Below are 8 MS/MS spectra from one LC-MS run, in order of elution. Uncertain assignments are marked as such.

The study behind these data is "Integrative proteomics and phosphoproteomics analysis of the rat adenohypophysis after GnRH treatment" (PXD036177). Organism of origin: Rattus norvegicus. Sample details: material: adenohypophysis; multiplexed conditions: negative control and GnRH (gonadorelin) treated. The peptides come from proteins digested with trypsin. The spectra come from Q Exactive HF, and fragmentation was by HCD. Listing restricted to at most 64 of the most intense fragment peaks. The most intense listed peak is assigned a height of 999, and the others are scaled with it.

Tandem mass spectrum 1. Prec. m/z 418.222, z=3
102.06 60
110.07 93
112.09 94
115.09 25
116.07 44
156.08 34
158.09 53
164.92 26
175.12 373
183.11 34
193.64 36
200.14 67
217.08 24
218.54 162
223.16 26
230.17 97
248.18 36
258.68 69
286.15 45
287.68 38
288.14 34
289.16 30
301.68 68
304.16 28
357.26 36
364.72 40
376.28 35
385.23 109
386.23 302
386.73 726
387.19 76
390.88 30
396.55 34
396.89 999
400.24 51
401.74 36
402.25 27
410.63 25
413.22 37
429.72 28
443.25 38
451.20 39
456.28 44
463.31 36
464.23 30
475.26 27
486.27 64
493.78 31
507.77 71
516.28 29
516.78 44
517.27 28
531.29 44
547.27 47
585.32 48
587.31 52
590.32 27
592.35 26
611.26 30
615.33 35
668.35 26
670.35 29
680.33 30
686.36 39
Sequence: (+229.16)-RSETVM(+15.99)ER (0.95)
What each peak is:
102.06 60 imm E
110.07 93 unknown
112.09 94 imm R-NH3
115.09 25 unknown
116.07 44 unknown
156.08 34 unknown
158.09 53 y1-NH3
164.92 26 unknown
175.12 373 y1
183.11 34 unknown
193.64 36 b1^2
200.14 67 unknown
217.08 24 unknown
218.54 162 unknown
223.16 26 unknown
230.17 97 tag ion
248.18 36 unknown
258.68 69 unknown
286.15 45 y2-H2O
287.68 38 unknown
288.14 34 unknown
289.16 30 unknown
301.68 68 b3^2
304.16 28 y2
357.26 36 unknown
364.72 40 unknown
376.28 35 unknown
385.23 109 unknown
386.23 302 unknown
386.73 726 unknown
387.19 76 unknown
390.88 30 unknown
396.55 34 unknown
396.89 999 prec-CH4SO^3
400.24 51 unknown
401.74 36 b5^2
402.25 27 unknown
410.63 25 unknown
413.22 37 unknown
429.72 28 unknown
443.25 38 unknown
451.20 39 y3
456.28 44 b2-NH3
463.31 36 unknown
464.23 30 unknown
475.26 27 b6^2
486.27 64 y4-CH4SO
493.78 31 unknown
507.77 71 unknown
516.28 29 unknown
516.78 44 unknown
517.27 28 unknown
531.29 44 unknown
547.27 47 unknown
585.32 48 b3-NH3
587.31 52 y5-CH4SO
590.32 27 unknown
592.35 26 unknown
611.26 30 unknown
615.33 35 unknown
668.35 26 unknown
670.35 29 unknown
680.33 30 unknown
686.36 39 b4-NH3

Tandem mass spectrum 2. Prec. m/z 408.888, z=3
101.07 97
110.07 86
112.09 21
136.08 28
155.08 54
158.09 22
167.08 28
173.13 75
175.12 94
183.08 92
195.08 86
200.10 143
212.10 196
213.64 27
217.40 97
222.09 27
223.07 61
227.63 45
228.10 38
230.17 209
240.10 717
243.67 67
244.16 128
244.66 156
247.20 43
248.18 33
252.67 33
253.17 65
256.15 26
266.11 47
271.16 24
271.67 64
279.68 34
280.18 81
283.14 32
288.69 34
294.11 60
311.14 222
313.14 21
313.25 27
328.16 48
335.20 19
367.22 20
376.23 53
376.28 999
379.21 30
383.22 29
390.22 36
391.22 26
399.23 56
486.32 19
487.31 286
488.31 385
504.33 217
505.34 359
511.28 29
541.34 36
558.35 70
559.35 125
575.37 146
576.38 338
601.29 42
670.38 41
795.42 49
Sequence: (+229.16)-SHGLSMAHR (0.90)
What each peak is:
101.07 97 unknown
110.07 86 imm H
112.09 21 imm R-NH3
136.08 28 unknown
155.08 54 unknown
158.09 22 y1-NH3
167.08 28 unknown
173.13 75 unknown
175.12 94 y1
183.08 92 unknown
195.08 86 unknown
200.10 143 unknown
212.10 196 unknown
213.64 27 unknown
217.40 97 unknown
222.09 27 unknown
223.07 61 unknown
227.63 45 b2^2
228.10 38 unknown
230.17 209 tag ion
240.10 717 unknown
243.67 67 unknown
244.16 128 unknown
244.66 156 unknown
247.20 43 unknown
248.18 33 unknown
252.67 33 unknown
253.17 65 unknown
256.15 26 b3^2
266.11 47 unknown
271.16 24 unknown
271.67 64 unknown
279.68 34 unknown
280.18 81 unknown
283.14 32 unknown
288.69 34 unknown
294.11 60 unknown
311.14 222 unknown
313.14 21 unknown
313.25 27 unknown
328.16 48 unknown
335.20 19 unknown
367.22 20 unknown
376.23 53 unknown
376.28 999 unknown
379.21 30 unknown
383.22 29 y3
390.22 36 unknown
391.22 26 unknown
399.23 56 unknown
486.32 19 unknown
487.31 286 unknown
488.31 385 unknown
504.33 217 unknown
505.34 359 unknown
511.28 29 b3
541.34 36 unknown
558.35 70 unknown
559.35 125 unknown
575.37 146 unknown
576.38 338 unknown
601.29 42 y5
670.38 41 unknown
795.42 49 unknown

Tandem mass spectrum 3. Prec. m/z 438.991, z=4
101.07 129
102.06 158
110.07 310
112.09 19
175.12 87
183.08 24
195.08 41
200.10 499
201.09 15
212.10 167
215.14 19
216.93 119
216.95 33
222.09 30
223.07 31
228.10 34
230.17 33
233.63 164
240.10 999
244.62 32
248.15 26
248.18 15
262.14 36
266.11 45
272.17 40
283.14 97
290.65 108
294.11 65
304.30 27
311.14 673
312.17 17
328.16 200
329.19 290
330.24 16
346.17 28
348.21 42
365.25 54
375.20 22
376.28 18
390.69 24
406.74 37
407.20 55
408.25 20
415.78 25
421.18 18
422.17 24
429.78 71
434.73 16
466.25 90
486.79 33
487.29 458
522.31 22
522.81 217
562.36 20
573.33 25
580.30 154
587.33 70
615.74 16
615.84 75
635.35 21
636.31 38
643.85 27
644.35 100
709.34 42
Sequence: (+229.16)-K(+229.16)AAEDAEGGHGPR (0.99)
What each peak is:
101.07 129 unknown
102.06 158 imm E
110.07 310 imm H
112.09 19 imm R-NH3
175.12 87 y1
183.08 24 unknown
195.08 41 unknown
200.10 499 unknown
201.09 15 unknown
212.10 167 unknown
215.14 19 unknown
216.93 119 unknown
216.95 33 unknown
222.09 30 unknown
223.07 31 unknown
228.10 34 unknown
230.17 33 tag ion
233.63 164 y4^2
240.10 999 unknown
244.62 32 unknown
248.15 26 unknown
248.18 15 unknown
262.14 36 y5^2
266.11 45 unknown
272.17 40 y2
283.14 97 unknown
290.65 108 y6^2
294.11 65 unknown
304.30 27 unknown
311.14 673 unknown
312.17 17 unknown
328.16 200 unknown
329.19 290 y3
330.24 16 unknown
346.17 28 y7-H2O^2
348.21 42 unknown
365.25 54 b3^2
375.20 22 unknown
376.28 18 unknown
390.69 24 y8^2
406.74 37 unknown
407.20 55 unknown
408.25 20 unknown
415.78 25 unknown
421.18 18 unknown
422.17 24 unknown
429.78 71 b4^2
434.73 16 prec-NH3^4
466.25 90 y4
486.79 33 unknown
487.29 458 b5^2
522.31 22 unknown
522.81 217 b6^2
562.36 20 unknown
573.33 25 unknown
580.30 154 y6
587.33 70 b7^2
615.74 16 unknown
615.84 75 b8^2
635.35 21 b9-H2O^2
636.31 38 unknown
643.85 27 unknown
644.35 100 b9^2
709.34 42 y7

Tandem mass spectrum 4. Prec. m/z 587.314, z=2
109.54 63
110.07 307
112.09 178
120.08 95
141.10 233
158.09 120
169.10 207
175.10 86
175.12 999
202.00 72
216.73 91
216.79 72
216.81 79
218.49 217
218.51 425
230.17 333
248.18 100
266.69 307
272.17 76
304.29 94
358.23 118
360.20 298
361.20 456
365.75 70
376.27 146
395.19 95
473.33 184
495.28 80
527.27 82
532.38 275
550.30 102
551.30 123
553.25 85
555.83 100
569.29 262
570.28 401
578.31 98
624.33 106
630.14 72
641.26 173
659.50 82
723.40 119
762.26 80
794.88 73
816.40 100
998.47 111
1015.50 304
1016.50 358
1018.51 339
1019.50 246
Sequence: (+229.16)-QHEVFER (0.95)
What each peak is:
109.54 63 unknown
110.07 307 imm H
112.09 178 imm R-NH3
120.08 95 imm F
141.10 233 unknown
158.09 120 y1-NH3
169.10 207 unknown
175.10 86 unknown
175.12 999 y1
202.00 72 unknown
216.73 91 unknown
216.79 72 unknown
216.81 79 unknown
218.49 217 unknown
218.51 425 unknown
230.17 333 tag ion
248.18 100 unknown
266.69 307 unknown
272.17 76 unknown
304.29 94 unknown
358.23 118 b1
360.20 298 unknown
361.20 456 unknown
365.75 70 unknown
376.27 146 unknown
395.19 95 unknown
473.33 184 unknown
495.28 80 b2
527.27 82 unknown
532.38 275 unknown
550.30 102 y4
551.30 123 unknown
553.25 85 unknown
555.83 100 unknown
569.29 262 unknown
570.28 401 unknown
578.31 98 prec-H2O^2
624.33 106 b3
630.14 72 unknown
641.26 173 unknown
659.50 82 unknown
723.40 119 b4
762.26 80 unknown
794.88 73 unknown
816.40 100 y6
998.47 111 unknown
1015.50 304 unknown
1016.50 358 unknown
1018.51 339 unknown
1019.50 246 unknown

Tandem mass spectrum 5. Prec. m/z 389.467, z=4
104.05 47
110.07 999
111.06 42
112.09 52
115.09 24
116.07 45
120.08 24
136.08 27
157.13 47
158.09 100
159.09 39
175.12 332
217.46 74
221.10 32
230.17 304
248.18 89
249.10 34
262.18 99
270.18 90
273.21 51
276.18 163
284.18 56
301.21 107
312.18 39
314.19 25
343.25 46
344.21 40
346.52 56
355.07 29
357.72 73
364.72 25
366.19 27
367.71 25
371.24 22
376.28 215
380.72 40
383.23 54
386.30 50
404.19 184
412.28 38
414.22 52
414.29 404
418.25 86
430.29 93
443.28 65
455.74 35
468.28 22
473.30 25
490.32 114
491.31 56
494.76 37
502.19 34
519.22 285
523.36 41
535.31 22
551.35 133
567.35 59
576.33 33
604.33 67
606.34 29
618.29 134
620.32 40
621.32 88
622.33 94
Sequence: (+229.16)-LSHMETHNK(+229.16) (0.99)
What each peak is:
104.05 47 imm M
110.07 999 imm H
111.06 42 unknown
112.09 52 unknown
115.09 24 unknown
116.07 45 unknown
120.08 24 unknown
136.08 27 unknown
157.13 47 unknown
158.09 100 unknown
159.09 39 unknown
175.12 332 unknown
217.46 74 unknown
221.10 32 unknown
230.17 304 tag ion
248.18 89 unknown
249.10 34 unknown
262.18 99 unknown
270.18 90 unknown
273.21 51 unknown
276.18 163 unknown
284.18 56 b3^2
301.21 107 unknown
312.18 39 unknown
314.19 25 y3^2
343.25 46 b1
344.21 40 unknown
346.52 56 unknown
355.07 29 unknown
357.72 73 unknown
364.72 25 y4^2
366.19 27 unknown
367.71 25 unknown
371.24 22 unknown
376.28 215 y1
380.72 40 unknown
383.23 54 unknown
386.30 50 unknown
404.19 184 unknown
412.28 38 b2-H2O
414.22 52 b5^2
414.29 404 unknown
418.25 86 unknown
430.29 93 b2
443.28 65 unknown
455.74 35 b6-H2O^2
468.28 22 unknown
473.30 25 y2-NH3
490.32 114 y2
491.31 56 unknown
494.76 37 y6^2
502.19 34 unknown
519.22 285 unknown
523.36 41 unknown
535.31 22 unknown
551.35 133 unknown
567.35 59 b3
576.33 33 unknown
604.33 67 unknown
606.34 29 unknown
618.29 134 unknown
620.32 40 unknown
621.32 88 unknown
622.33 94 unknown

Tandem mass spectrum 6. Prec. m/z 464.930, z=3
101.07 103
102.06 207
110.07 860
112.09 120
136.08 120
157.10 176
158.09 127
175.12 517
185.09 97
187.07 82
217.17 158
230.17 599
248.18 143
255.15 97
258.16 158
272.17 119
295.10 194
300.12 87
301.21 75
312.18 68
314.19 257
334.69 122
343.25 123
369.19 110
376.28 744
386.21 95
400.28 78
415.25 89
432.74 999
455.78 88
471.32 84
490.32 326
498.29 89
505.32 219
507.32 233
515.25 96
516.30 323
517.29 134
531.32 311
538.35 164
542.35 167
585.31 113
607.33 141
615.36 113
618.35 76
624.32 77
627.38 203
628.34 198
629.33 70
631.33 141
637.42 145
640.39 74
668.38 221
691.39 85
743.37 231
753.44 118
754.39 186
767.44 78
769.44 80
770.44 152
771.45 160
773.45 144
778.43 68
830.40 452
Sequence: (+229.16)-AGGTVSGEEK(+229.16) (0.90)
What each peak is:
101.07 103 unknown
102.06 207 imm E
110.07 860 unknown
112.09 120 unknown
136.08 120 unknown
157.10 176 unknown
158.09 127 unknown
175.12 517 unknown
185.09 97 unknown
187.07 82 unknown
217.17 158 unknown
230.17 599 tag ion
248.18 143 unknown
255.15 97 unknown
258.16 158 unknown
272.17 119 unknown
295.10 194 unknown
300.12 87 unknown
301.21 75 b1
312.18 68 unknown
314.19 257 unknown
334.69 122 unknown
343.25 123 unknown
369.19 110 unknown
376.28 744 y1
386.21 95 unknown
400.28 78 unknown
415.25 89 b3
432.74 999 unknown
455.78 88 unknown
471.32 84 unknown
490.32 326 unknown
498.29 89 b4-H2O
505.32 219 y2
507.32 233 unknown
515.25 96 unknown
516.30 323 b4
517.29 134 unknown
531.32 311 unknown
538.35 164 unknown
542.35 167 unknown
585.31 113 unknown
607.33 141 unknown
615.36 113 b5
618.35 76 unknown
624.32 77 unknown
627.38 203 unknown
628.34 198 unknown
629.33 70 unknown
631.33 141 unknown
637.42 145 unknown
640.39 74 unknown
668.38 221 unknown
691.39 85 y4
743.37 231 unknown
753.44 118 unknown
754.39 186 unknown
767.44 78 unknown
769.44 80 unknown
770.44 152 unknown
771.45 160 unknown
773.45 144 unknown
778.43 68 y5
830.40 452 unknown

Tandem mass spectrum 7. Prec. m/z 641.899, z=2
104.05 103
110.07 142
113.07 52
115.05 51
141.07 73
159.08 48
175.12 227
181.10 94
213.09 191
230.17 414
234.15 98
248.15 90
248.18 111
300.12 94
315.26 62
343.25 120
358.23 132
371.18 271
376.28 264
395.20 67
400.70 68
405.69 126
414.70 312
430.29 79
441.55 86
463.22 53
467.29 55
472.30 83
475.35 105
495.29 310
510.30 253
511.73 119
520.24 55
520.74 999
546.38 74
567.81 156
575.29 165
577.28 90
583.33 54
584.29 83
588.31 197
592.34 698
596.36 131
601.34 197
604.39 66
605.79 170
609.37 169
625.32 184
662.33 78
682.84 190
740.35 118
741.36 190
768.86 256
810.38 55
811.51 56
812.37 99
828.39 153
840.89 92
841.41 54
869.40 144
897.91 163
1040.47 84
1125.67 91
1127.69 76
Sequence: (+229.16)-LEHQGIK(+229.16) (0.55)
What each peak is:
104.05 103 unknown
110.07 142 imm H
113.07 52 unknown
115.05 51 unknown
141.07 73 unknown
159.08 48 unknown
175.12 227 unknown
181.10 94 unknown
213.09 191 unknown
230.17 414 tag ion
234.15 98 unknown
248.15 90 unknown
248.18 111 unknown
300.12 94 unknown
315.26 62 a1
343.25 120 b1
358.23 132 unknown
371.18 271 unknown
376.28 264 y1
395.20 67 unknown
400.70 68 unknown
405.69 126 unknown
414.70 312 unknown
430.29 79 unknown
441.55 86 unknown
463.22 53 unknown
467.29 55 unknown
472.30 83 b2
475.35 105 unknown
495.29 310 unknown
510.30 253 unknown
511.73 119 unknown
520.24 55 unknown
520.74 999 unknown
546.38 74 y3
567.81 156 unknown
575.29 165 unknown
577.28 90 unknown
583.33 54 unknown
584.29 83 unknown
588.31 197 unknown
592.34 698 unknown
596.36 131 unknown
601.34 197 unknown
604.39 66 unknown
605.79 170 unknown
609.37 169 unknown
625.32 184 unknown
662.33 78 unknown
682.84 190 unknown
740.35 118 unknown
741.36 190 unknown
768.86 256 unknown
810.38 55 unknown
811.51 56 unknown
812.37 99 unknown
828.39 153 unknown
840.89 92 unknown
841.41 54 unknown
869.40 144 unknown
897.91 163 unknown
1040.47 84 unknown
1125.67 91 unknown
1127.69 76 unknown

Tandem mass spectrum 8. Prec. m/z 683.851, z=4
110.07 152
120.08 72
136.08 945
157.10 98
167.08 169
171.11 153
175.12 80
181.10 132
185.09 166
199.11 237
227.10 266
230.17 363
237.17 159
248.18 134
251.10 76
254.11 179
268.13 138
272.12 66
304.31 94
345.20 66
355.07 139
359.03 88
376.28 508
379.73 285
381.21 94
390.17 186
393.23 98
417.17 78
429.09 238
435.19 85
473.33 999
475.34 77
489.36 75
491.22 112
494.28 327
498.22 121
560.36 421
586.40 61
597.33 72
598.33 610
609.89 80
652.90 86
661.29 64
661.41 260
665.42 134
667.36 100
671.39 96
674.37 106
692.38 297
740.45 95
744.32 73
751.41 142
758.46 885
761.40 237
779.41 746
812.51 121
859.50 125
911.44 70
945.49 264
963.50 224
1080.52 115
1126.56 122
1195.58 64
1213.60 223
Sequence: (+229.16)-YTPTSPSYSPSSPEYTPTSPK(+229.16) (0.99)
What each peak is:
110.07 152 unknown
120.08 72 unknown
136.08 945 imm Y
157.10 98 internal-SP-CO
167.08 169 internal-SP-H2O
171.11 153 internal-TP-CO
175.12 80 unknown
181.10 132 internal-TP-H2O
185.09 166 internal-SP
199.11 237 internal-TP
227.10 266 internal-PE
230.17 363 tag ion
237.17 159 y2^2
248.18 134 unknown
251.10 76 internal-SY
254.11 179 internal-SPS-H2O
268.13 138 unknown
272.12 66 internal-SPS
304.31 94 unknown
345.20 66 unknown
355.07 139 unknown
359.03 88 unknown
376.28 508 y1
379.73 285 y5^2
381.21 94 unknown
390.17 186 internal-PEY
393.23 98 b1
417.17 78 unknown
429.09 238 unknown
435.19 85 internal-SPSY
473.33 999 y2
475.34 77 unknown
489.36 75 unknown
491.22 112 internal-PEYT
494.28 327 b2
498.22 121 internal-PSSPE
560.36 421 y3
586.40 61 unknown
597.33 72 unknown
598.33 610 unknown
609.89 80 unknown
652.90 86 unknown
661.29 64 unknown
661.41 260 y4
665.42 134 unknown
667.36 100 unknown
671.39 96 unknown
674.37 106 b4-H2O
692.38 297 b4
740.45 95 y5-H2O
744.32 73 unknown
751.41 142 unknown
758.46 885 y5
761.40 237 b5-H2O
779.41 746 b5
812.51 121 unknown
859.50 125 y6
911.44 70 unknown
945.49 264 b7-H2O
963.50 224 b7
1080.52 115 unknown
1126.56 122 b8
1195.58 64 b9-H2O
1213.60 223 b9